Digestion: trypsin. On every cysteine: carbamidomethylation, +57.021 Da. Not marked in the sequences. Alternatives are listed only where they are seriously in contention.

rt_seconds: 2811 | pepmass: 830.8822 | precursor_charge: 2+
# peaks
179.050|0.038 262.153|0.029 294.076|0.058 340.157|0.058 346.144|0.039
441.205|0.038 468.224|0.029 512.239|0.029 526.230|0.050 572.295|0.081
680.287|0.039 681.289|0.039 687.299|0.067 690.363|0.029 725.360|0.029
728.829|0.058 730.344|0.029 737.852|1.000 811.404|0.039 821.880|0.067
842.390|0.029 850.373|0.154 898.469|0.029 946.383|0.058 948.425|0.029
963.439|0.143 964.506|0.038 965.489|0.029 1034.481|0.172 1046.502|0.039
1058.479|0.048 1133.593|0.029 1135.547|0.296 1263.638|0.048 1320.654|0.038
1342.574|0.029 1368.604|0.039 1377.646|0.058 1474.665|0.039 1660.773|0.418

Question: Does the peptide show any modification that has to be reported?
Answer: No, there is none to report.

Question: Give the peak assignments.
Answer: 262.153 y2; 526.230 b6; 680.287 b8-H2O; 681.289 b8-NH3; 687.299 y5; 737.852 y13^2; 811.404 b9; 821.880 p-H2O^2; 850.373 y6; 963.439 y7; 1034.481 y8; 1135.547 y9; 1377.646 y12; 1660.773 p

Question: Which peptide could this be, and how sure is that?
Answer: GEPGGQTALYDFYSR, probability 99%